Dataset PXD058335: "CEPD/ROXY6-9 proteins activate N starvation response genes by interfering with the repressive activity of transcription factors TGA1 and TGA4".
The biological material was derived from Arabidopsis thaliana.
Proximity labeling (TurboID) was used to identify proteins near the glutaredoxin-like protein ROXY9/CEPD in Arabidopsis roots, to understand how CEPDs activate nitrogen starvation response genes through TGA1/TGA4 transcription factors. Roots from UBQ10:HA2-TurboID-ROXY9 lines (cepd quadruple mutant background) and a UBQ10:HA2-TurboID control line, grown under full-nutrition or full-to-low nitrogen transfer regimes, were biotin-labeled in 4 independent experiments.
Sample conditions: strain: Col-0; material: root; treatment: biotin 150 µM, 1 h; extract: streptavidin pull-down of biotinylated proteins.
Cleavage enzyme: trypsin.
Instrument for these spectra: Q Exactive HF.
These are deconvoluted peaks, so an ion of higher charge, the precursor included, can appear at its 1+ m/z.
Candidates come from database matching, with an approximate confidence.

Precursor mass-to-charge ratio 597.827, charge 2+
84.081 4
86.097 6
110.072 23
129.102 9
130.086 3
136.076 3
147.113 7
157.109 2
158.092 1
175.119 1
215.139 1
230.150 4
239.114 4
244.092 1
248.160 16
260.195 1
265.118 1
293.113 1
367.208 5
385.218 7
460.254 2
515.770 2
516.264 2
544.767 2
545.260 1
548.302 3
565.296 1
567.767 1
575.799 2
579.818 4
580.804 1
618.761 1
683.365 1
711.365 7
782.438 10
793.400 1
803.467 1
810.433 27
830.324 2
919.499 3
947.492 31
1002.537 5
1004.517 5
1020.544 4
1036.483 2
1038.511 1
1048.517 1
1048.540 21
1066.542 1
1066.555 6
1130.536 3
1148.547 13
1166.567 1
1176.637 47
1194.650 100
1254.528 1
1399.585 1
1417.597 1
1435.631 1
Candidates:
1. RFMIYVHTK, probability 99%
Chemical formula: C56H87N15O12S
Calculated monoisotopic mass: 1193.6379 Da
Share of listed intensity explained: 72%
Cleavages seen: 5 of 8
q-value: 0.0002
Observed mass: 1193.639 Da
Order not fixed by the main ion series: R1-I4
Matched peaks: 1194.65 prec; 947.49 b7; 810.43 b6; 110.07 immonium H; 1048.54 b8; 248.16 y2; 782.44 a6; 129.10 y1-H2O; 711.37 b5; 147.11 y1; 385.22 y3; 86.10 immonium L/I; 367.21 y3-H2O; 239.11 internal-HT; 84.08 immonium K-NH3; 230.15 y2-H2O; 1020.54 a8; 130.09 y1-NH3; 136.08 immonium Y; 919.50 a7; 548.30 b4; 515.77 b8-H2O++; 516.26 b8-NH3++; 793.40 b6-NH3; 683.37 a5